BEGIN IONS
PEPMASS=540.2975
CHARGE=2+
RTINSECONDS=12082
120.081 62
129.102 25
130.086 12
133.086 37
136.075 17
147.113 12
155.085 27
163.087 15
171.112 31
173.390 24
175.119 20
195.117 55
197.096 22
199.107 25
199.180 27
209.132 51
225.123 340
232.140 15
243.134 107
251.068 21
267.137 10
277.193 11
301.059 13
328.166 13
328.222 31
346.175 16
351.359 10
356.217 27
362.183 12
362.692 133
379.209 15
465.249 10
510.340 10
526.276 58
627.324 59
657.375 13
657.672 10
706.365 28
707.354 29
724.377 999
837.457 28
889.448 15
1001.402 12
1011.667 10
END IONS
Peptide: [Acetyl]-SLIPTFFGR (confidence 99%)
Calculated monoisotopic mass: 1078.5811 Da
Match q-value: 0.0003
Neutral mass: 1078.580 Da
Peak identities: {"y6": 724.38, "b2-18": 225.12, "y6(2+)": 362.69, "b2": 243.13, "immonium F": 120.08, "y5": 627.32, "y4": 526.28, "a3": 328.22, "internal PT-28": 171.11, "y6-17": 707.35, "y6-18": 706.37, "y7": 837.46, "b3": 356.22, "internal PT": 199.11, "y1": 175.12, "internal PTF": 346.18, "y2": 232.14, "y3": 379.21, "internal PTF-18": 328.17, "y3-17": 362.18}

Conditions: Conditions of this sample: organism: human gut microbiota; material: fecal microbes (stool). Protein cleavage by trypsin. Acquired on Orbitrap Fusion with HCD.